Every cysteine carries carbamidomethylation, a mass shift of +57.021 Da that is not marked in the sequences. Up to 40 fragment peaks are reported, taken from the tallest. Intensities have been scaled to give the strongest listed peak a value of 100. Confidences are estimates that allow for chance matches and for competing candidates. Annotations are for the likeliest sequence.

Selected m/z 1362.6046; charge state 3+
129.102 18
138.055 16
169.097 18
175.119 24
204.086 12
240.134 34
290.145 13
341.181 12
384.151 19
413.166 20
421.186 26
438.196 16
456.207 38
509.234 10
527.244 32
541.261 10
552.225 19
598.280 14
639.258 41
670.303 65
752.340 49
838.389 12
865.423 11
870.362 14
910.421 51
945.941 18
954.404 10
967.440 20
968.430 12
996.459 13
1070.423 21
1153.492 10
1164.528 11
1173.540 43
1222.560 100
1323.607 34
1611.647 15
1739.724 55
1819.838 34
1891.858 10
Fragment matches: 175.119: y1+ +R; 290.145: y2+ +D; 421.186: y3+ +M; 552.225: y4+ +M; 639.258: y5+ +S; 752.340: y6+ +L; 865.423: y7+ +I; 996.459: y8+ +M; 1222.560: y10+ +PE; 1323.607: y11+ +T; 1819.838: y16+; 910.421: y16++; 945.941: y17++ +A; 1173.540: y22++; 541.261: b5+; 670.303: b6+ +E; 838.389: b8+ +PA; 967.440: b9+ +E; 1153.492: b11+ +GE; 1739.724: b16+; 870.362: b16++; 954.404: b18++ +PA; 1164.528: y22-H2O++; 240.134: b2-H2O+; 169.097: b3-H2O++; 341.181: PAAT internal; 384.151: PNGD internal; 413.166: EPDA internal; 456.207: PAATD internal; 527.244: PAATDA internal; 598.280: PNGDLT internal
Likeliest peptide: KEPDAEPAEGEEEEAQPAATDAPNGDLTPEMILSMMDR picked at isotope +1
Certainty: probable, 90%
Modified residues: none; Formula: C168H266N44O68S3; Theoretical neutral mass: 4083.7871 Da; Explained intensity: 87%; Taxon: Homo sapiens; Order taken from the database: K1-A5, P7-A8, G10-E11, E12-Q16, P17-A18, A19-D21, P23-L27, P29-E30

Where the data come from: Organism of origin: Homo sapiens. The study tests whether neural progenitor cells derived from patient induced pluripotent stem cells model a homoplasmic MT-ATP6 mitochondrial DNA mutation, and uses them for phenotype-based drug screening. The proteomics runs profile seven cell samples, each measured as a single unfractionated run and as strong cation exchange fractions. Sample conditions: method: strong cation exchange fractionation; extract: strong cation exchange peptide fraction; fraction: SCX fraction 4. The proteins had been digested by trypsin. How were the ions fragmented? By HCD.